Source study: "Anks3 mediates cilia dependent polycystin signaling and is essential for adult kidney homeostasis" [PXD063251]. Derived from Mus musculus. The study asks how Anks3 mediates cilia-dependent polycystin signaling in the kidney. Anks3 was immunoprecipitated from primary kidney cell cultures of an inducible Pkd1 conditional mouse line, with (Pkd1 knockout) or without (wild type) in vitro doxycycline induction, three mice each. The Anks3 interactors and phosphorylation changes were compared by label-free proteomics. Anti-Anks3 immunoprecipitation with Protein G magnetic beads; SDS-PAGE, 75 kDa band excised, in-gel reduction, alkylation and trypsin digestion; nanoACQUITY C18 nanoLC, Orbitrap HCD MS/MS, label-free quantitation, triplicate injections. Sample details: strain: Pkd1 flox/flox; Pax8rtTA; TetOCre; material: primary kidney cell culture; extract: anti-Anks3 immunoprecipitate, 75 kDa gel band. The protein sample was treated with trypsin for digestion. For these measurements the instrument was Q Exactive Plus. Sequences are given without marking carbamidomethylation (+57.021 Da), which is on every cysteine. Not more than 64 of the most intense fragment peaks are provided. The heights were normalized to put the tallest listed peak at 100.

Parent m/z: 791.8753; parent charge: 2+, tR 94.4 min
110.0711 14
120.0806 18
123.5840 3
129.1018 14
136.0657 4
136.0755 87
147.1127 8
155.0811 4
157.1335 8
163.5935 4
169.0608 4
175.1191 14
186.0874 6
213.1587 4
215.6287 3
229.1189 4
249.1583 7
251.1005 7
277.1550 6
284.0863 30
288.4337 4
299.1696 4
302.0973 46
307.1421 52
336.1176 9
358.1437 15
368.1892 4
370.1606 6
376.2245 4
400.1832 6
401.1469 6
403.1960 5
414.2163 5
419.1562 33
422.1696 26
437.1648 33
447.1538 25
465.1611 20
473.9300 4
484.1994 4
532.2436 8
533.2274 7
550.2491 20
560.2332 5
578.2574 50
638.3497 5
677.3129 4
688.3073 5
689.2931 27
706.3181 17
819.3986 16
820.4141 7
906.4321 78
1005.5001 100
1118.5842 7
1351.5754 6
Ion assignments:
- y1, 147.1127
- y2, 307.1421
- y3, 422.1696
- y5, 578.2574
- y6, 706.3181
- y7, 819.3986
- y8, 906.4321
- y10, 1118.5842
- b3, 302.0973
- b4, 465.1611
- b6, 677.3129
- y1-H2O, 129.1018
- y6-H2O, 688.3073
- y6-NH3, 689.2931
- b2-H2O, 169.0608
- b3-H2O, 284.0863
- b4-H2O, 447.1538
- b5-H2O, 560.2332
- a4, 437.1648
- int QG, 186.0874
- int IV, 213.1587
- int YI-CO, 249.1583
- int YI, 277.1550
- int IQG, 299.1696
- int GDY, 336.1176
- int YIV, 376.2245
- int QGVD, 400.1832
- imm. Y, 136.0755
Rank 1: EGDYIVSIQGVDCK [0.99]
Modified residues: only the fixed ones; Chemical formula: C67H107N17O25S; Precursor error: +1.0 ppm; Bonds covered: 9 of 13; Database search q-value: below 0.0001; Precursor neutral mass: 1581.736 Da; Order not shown by the fragments: E1-D3, I5-V6, G10-V11